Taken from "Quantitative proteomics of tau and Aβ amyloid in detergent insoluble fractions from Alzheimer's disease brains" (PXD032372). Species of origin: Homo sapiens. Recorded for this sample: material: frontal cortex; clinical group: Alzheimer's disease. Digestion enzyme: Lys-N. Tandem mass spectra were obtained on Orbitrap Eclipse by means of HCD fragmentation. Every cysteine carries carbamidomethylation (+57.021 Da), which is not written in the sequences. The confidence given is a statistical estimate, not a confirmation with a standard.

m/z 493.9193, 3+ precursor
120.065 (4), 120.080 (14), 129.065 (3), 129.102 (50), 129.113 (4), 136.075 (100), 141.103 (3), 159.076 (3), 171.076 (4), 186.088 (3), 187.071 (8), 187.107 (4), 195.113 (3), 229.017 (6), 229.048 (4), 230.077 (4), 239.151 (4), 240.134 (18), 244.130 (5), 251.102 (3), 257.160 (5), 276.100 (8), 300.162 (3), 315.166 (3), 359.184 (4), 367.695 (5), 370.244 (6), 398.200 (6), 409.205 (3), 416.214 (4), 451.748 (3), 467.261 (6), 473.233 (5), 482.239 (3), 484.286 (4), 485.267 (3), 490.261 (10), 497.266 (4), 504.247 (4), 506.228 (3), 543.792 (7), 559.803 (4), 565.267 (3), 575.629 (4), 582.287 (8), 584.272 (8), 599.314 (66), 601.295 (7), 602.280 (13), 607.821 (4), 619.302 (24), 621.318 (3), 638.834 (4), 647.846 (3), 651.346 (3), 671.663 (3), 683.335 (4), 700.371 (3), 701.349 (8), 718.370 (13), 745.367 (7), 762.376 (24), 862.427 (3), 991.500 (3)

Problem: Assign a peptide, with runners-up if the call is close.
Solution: KQINDYVEKGTQG 99%

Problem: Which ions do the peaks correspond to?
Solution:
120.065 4 unknown
120.080 14 b2-H2O++
129.065 3 unknown
129.102 50 unknown
129.113 4 unknown
136.075 100 immonium Y
141.103 3 unknown
159.076 3 internal-GT
171.076 4 unknown
186.088 3 y2-H2O
187.071 8 y2-NH3
187.107 4 unknown
195.113 3 unknown
229.017 6 unknown
229.048 4 unknown
230.077 4 internal-ND
239.151 4 b2-H2O
240.134 18 b2-NH3
244.130 5 unknown
251.102 3 unknown
257.160 5 b2
276.100 8 unknown
300.162 3 b5++
315.166 3 internal-EKG
359.184 4 unknown
367.695 5 unknown
370.244 6 b3
398.200 6 unknown
409.205 3 unknown
416.214 4 internal-EKGT
451.748 3 unknown
467.261 6 b4-NH3
473.233 5 y5-NH3
482.239 3 unknown
484.286 4 b4
485.267 3 unknown
490.261 10 y5
497.266 4 unknown
504.247 4 unknown
506.228 3 unknown
543.792 7 unknown
559.803 4 b9++
565.267 3 unknown
575.629 4 unknown
582.287 8 b5-NH3
584.272 8 unknown
599.314 66 b5
601.295 7 y6-H2O
602.280 13 y6-NH3
607.821 4 unknown
619.302 24 y6
621.318 3 unknown
638.834 4 b11++
647.846 3 unknown
651.346 3 unknown
671.663 3 unknown
683.335 4 unknown
700.371 3 y7-H2O
701.349 8 y7-NH3
718.370 13 y7
745.367 7 unknown
762.376 24 b6
862.427 3 unknown
991.500 3 unknown

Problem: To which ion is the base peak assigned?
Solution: The ion immonium Y accounts for m/z 136.075: the immonium ion of tyrosine.

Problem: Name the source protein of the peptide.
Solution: Alpha-1-antitrypsin (SERPINA1, P01009), residues 179 to 191.

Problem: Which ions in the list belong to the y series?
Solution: y5, y6 and y7.